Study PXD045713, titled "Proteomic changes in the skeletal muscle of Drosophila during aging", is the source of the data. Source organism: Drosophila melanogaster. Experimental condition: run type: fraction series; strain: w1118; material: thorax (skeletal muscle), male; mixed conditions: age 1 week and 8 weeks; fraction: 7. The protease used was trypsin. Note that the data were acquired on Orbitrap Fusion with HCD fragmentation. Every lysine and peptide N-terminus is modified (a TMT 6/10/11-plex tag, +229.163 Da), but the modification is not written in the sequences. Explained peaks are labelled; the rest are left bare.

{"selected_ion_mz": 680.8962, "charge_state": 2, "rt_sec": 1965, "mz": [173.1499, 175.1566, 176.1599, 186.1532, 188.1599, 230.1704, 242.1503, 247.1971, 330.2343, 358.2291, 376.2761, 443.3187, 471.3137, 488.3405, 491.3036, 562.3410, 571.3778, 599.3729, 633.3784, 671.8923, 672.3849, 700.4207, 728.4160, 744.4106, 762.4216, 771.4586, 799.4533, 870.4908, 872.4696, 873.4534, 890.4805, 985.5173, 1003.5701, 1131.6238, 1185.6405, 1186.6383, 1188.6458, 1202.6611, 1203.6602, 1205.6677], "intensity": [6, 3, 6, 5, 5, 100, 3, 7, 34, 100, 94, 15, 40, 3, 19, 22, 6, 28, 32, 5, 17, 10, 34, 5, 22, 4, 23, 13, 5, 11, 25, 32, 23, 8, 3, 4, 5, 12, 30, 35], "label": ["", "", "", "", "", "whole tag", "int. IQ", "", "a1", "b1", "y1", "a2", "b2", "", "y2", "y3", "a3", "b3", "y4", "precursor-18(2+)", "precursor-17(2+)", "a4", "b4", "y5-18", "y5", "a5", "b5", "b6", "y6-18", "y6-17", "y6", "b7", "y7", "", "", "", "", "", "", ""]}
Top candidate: QIQEAADK
Assignment confidence: high
Chemical formula: C53[13C]8H103N13[15N]2O19 | Calculated mass: 1359.7764 Da | Error: +1.1 ppm | Matched intensity: 84% | Cleavages seen: 7 of 7 | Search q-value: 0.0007 | Protein match: Muscle-specific protein 300 kDa (Msp300, M9MRD1) | Location: 7615-7622 | Species: Drosophila melanogaster | Order taken from the database: none